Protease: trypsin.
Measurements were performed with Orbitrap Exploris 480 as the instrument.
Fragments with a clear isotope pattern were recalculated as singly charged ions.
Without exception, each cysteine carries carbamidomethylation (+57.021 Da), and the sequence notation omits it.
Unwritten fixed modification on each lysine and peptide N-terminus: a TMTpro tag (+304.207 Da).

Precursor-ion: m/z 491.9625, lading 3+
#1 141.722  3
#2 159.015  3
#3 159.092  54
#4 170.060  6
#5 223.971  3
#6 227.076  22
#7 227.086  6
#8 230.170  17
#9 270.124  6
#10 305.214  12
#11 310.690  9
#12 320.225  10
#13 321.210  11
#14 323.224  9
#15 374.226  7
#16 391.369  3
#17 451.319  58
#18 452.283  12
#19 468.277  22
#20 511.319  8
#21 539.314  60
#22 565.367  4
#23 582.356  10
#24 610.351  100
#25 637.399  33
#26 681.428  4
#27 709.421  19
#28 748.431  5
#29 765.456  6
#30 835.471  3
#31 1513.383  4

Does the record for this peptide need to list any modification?
No, there is none to report.

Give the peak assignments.
m/z 451.319: y(1) +K
m/z 637.399: y(2) +W
m/z 765.456: y(3) +Q
m/z 468.277: b(1) +Y
m/z 539.314: b(2) +A
m/z 610.351: b(3) +A
m/z 709.421: b(4) +V
m/z 310.690: y(2)-NH3++
m/z 748.431: y(3)-NH3
m/z 511.319: a(2)
m/z 582.356: a(3)
m/z 681.428: a(4)
m/z 159.092: W immonium
m/z 305.214: whole tag

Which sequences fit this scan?
YAAVQWK (confidence 99%)

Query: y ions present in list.
y1, y2 and y3.